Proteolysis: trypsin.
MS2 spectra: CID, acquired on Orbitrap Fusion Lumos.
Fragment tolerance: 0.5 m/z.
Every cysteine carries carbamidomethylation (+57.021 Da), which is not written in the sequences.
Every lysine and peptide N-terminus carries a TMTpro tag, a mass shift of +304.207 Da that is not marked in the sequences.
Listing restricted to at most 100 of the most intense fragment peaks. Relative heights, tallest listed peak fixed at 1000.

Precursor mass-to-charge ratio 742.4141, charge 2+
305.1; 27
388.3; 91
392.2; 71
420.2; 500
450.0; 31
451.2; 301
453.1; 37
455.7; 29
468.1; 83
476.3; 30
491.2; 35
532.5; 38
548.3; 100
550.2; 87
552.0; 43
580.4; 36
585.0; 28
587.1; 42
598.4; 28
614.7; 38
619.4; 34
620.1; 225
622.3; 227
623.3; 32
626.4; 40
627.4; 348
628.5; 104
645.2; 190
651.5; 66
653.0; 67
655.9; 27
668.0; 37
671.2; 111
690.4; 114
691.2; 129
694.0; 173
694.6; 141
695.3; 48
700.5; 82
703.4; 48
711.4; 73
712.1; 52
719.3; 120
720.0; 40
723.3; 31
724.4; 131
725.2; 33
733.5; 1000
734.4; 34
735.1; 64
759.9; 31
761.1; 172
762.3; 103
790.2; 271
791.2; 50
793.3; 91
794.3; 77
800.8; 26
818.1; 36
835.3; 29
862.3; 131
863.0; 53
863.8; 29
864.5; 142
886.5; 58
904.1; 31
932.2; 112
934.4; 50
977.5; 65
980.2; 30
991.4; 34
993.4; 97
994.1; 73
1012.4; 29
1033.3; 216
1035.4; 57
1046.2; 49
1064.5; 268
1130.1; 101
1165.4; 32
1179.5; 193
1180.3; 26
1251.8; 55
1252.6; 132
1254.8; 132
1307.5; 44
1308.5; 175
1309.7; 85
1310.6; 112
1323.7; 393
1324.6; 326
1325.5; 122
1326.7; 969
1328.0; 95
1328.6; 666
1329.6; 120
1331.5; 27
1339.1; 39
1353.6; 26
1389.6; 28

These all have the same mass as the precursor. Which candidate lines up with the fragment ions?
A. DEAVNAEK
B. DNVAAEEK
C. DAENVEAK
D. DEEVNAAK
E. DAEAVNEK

Which one? E, DAEAVNEK.

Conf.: 99%
Matched peaks: y1 +K = 451.2, y2 +E = 580.4, y4 +VN = 793.3, y5 +A = 864.5, y6 +E = 993.4, y7 +A = 1064.5, b1 +D = 420.2, b2 +A = 491.2, b3 +E = 620.1, b4 +A = 691.2, b5 +V = 790.2, b7 +NE = 1033.3, y4-H2O++ = 388.3, a1 = 392.2, precursor-H2O++ = 733.5, b5 13C = 791.2